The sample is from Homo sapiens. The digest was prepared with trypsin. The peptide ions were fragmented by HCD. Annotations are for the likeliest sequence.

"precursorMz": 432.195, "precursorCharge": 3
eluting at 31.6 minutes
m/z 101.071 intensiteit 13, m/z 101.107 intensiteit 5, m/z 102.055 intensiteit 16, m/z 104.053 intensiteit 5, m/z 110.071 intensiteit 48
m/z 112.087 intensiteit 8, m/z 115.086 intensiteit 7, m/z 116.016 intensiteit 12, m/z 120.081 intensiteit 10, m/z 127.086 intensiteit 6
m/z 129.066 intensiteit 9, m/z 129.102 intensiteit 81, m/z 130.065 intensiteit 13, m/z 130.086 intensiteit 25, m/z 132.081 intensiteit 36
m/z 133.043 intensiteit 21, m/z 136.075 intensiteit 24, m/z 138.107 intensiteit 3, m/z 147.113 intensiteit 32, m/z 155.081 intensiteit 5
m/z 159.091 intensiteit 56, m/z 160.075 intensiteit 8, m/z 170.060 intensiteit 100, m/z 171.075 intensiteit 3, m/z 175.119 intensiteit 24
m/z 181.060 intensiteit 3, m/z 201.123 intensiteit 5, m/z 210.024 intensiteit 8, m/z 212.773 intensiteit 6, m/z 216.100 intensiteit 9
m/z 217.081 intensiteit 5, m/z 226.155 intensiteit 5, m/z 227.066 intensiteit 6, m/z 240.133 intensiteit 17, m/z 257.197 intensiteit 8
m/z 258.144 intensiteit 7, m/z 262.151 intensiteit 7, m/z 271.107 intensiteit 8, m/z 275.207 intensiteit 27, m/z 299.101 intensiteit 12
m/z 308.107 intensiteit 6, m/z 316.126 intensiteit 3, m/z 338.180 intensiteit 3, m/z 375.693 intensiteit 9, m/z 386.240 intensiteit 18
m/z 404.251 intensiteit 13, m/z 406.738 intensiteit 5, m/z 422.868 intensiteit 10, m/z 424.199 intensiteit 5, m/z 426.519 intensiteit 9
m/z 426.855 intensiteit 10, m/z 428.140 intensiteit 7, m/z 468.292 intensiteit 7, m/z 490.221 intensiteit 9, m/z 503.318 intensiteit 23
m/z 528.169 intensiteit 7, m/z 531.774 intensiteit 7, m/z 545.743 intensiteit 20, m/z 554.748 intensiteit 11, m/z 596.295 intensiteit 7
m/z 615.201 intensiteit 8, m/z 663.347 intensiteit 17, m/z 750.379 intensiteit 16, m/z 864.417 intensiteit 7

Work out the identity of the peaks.
101.107 imm. K, 102.055 imm. E, 129.102 y1-18, 130.086 y1-17, 133.043 imm. C(cam), 138.107 y2(2+), 147.113 y1, 159.091 imm. W, 257.197 y2-18, 275.207 y2, 316.126 b2, 375.693 y6(2+), 386.240 y3-18, 404.251 y3, 424.199 y7-17(2+), 426.519 prec-17(3+), 426.855 prec-17(3+) 13C, 490.221 y8(2+), 503.318 y4, 528.169 b4-17, 545.743 y9-18(2+), 554.748 y9(2+), 615.201 b5-17, 663.347 y5, 750.379 y6, 864.417 y7

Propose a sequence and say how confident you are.
WEN[+0.9840]NSC[+57.0215]VEKK
Conf.: very likely, 90%
Competing matches: WENN[+0.9840]SC[+57.0215]VEKK, long shot, 10%
Positional isomers that this scan does not fully resolve.

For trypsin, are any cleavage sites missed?
1 missed, following K9.

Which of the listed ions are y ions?
y1, y2, y3, y4, y5, y6, y7, y8 and y9.